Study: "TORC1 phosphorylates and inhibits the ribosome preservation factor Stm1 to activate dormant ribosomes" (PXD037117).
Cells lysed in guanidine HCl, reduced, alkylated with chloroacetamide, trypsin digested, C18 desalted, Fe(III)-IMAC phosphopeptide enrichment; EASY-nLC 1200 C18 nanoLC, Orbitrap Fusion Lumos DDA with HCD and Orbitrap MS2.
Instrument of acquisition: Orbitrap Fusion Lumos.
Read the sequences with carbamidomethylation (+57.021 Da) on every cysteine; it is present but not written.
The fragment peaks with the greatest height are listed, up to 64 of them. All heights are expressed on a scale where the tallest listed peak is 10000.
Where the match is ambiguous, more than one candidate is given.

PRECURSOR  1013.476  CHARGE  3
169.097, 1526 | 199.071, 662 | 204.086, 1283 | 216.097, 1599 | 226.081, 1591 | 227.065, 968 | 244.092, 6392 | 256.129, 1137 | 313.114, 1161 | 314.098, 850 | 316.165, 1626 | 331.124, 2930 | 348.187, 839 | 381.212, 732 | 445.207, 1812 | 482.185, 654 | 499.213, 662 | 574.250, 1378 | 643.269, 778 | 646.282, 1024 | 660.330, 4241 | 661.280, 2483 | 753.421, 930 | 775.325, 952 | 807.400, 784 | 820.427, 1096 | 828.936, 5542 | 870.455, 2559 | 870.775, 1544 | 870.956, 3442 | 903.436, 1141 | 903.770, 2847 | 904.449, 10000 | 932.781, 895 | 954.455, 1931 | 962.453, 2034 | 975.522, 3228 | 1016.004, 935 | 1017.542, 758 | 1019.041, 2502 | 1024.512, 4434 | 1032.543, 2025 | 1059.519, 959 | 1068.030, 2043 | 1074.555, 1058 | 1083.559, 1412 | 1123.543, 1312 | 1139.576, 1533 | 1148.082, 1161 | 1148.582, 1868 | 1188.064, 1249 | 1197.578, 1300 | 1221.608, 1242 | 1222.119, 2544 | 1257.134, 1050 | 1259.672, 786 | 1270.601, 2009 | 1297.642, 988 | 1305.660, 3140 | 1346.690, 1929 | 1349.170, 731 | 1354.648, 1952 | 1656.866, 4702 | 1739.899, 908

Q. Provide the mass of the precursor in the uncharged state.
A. Result 3037.406 Da; calc: (m/z − 1.00728) × 3.

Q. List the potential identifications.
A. {"NESPAFEESPLT[+79.9663]PNVSNLKPFPSQSNK": "firm, 98%"}

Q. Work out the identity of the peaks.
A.
mz,ion
348.19,y3
660.33,y6
807.40,y7
904.45,y8
1032.54,y9
1259.67,y11
1656.87,y15
828.94,y15++
1024.51,y18++
1270.60,y22++
1354.65,y24++
903.44,y24+++
244.09,b2
331.12,b3
499.21,b5
646.28,b6
775.33,b7
820.43,y15-NH3++
1739.90,y16-H3PO4
870.46,y16-H3PO4++
975.52,y18-H3PO4++
1016.00,y18-NH3++
1019.04,y19-H3PO4++
1059.52,y19-NH3++
1083.56,y20-H3PO4++
1123.54,y20-H2O++
1148.08,y21-H3PO4++
1188.06,y21-H2O++
1221.61,y22-H3PO4++
1257.13,y23-H3PO4++
1305.66,y24-H3PO4++
1349.17,y25-H3PO4++
226.08,b2-H2O
227.07,b2-NH3
313.11,b3-H2O
314.10,b3-NH3
482.19,b5-NH3
216.10,a2
169.10,internal PA
256.13,internal SPA
316.17,internal PAF
445.21,internal PAFE
574.25,internal PAFEE
661.28,internal PAFEES
870.96,y16-H3PO4++ iso1
903.77,y24+++ iso1
1148.58,y21-H3PO4++ iso1
1222.12,y22-H3PO4++ iso1